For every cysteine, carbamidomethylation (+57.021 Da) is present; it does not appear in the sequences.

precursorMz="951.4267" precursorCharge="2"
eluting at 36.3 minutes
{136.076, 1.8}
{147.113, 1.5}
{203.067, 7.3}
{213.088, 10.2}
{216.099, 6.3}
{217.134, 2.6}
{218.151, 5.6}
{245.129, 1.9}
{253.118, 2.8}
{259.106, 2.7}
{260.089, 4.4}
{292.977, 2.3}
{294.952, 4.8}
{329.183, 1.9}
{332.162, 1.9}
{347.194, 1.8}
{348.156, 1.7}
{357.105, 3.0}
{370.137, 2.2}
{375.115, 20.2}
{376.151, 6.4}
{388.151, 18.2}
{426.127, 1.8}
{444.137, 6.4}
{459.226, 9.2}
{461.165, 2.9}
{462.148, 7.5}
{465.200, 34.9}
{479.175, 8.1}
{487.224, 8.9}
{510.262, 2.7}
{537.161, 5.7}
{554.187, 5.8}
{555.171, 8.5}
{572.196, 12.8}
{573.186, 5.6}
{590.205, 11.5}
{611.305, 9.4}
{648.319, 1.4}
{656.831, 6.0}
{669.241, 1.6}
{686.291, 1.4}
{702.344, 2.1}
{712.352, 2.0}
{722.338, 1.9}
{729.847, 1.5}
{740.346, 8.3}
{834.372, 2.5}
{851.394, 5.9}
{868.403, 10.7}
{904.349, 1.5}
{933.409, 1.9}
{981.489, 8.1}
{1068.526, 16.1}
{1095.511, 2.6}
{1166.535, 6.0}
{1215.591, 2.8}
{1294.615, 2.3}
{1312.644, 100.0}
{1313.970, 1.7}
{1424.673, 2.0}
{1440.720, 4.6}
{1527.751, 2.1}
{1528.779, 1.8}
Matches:
1. SDGDSQPFSLQETYEAK: almost certain, 99%
PTMs: none
Chemical formula: C81H120N20O33
Theoretical neutral mass: 1900.8327 Da
Explained intensity: 75%
Bond coverage: 15 of 16
Species: Homo sapiens
Measured neutral mass: 1900.839 Da
Order taken from the database: S1-D2
Ion assignments:
imm Y 136.076
y1 147.113
b2 203.067
internal-SQ 216.099
internal-PF-CO 217.134
y2 218.151
internal-PF 245.129
b3 260.089
y3-H2O 329.183
internal-PFS 332.162
y3 347.194
b4-H2O 357.105
b4 375.115
internal-GDSQ 388.151
b5-H2O 444.137
b5 462.148
internal-TYEA 465.200
y4 510.262
b6-H2O 572.196
b6-NH3 573.186
b6 590.205
y5 611.305
y11-NH3²⁺ 648.319
y11²⁺ 656.831
b7-H2O 669.241
internal-PFSLQE 702.344
y12-NH3²⁺ 712.352
y6-H2O 722.338
y6 740.346
y7 868.403
y8 981.489
y9 1068.526
y10 1215.591
y11 1312.644
y12 1440.720
y13 1527.751

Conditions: Sample: Homo sapiens. Dissociation method: HCD.